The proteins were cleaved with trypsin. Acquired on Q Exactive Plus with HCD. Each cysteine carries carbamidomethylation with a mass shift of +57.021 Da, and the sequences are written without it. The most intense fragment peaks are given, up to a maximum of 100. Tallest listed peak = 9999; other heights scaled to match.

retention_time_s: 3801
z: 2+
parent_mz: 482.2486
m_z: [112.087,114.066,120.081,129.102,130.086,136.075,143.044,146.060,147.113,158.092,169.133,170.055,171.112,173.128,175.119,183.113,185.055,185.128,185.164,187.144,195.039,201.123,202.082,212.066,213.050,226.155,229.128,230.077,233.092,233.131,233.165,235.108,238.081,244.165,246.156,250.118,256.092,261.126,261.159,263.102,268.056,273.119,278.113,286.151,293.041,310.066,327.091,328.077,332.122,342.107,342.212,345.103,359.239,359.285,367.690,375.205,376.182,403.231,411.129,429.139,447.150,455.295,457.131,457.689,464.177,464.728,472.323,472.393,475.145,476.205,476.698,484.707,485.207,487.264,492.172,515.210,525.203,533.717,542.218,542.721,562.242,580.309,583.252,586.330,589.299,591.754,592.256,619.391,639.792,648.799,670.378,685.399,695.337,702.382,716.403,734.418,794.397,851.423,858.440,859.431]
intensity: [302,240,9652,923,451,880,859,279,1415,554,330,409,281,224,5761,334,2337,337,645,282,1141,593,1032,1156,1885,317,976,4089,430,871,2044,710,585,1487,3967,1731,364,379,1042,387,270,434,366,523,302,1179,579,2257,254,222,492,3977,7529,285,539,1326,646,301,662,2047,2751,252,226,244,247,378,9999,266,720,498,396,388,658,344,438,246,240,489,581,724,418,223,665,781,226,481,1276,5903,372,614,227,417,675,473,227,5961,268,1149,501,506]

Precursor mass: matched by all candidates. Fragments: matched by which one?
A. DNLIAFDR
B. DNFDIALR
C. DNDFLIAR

Option C. A count of matched b and y ions gives 3 for A, 6 for B and 9 for C.

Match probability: 99%
What each peak is:
175.119 → y1
246.156 → y2
359.239 → y3
472.323 → y4
619.391 → y5
734.418 → y6
230.077 → b2
345.103 → b3
492.172 → b4
158.092 → y1-NH3
229.128 → y2-NH3
342.212 → y3-NH3
455.295 → y4-NH3
716.403 → y6-H2O
212.066 → b2-H2O
213.050 → b2-NH3
327.091 → b3-H2O
328.077 → b3-NH3
475.145 → b4-NH3
202.082 → a2
464.177 → a4
185.128 → int. IA
233.165 → int. FL-CO
235.108 → int. DF-CO
261.159 → int. FL
263.102 → int. DF
112.087 → R-NH3 immonium
120.081 → F immonium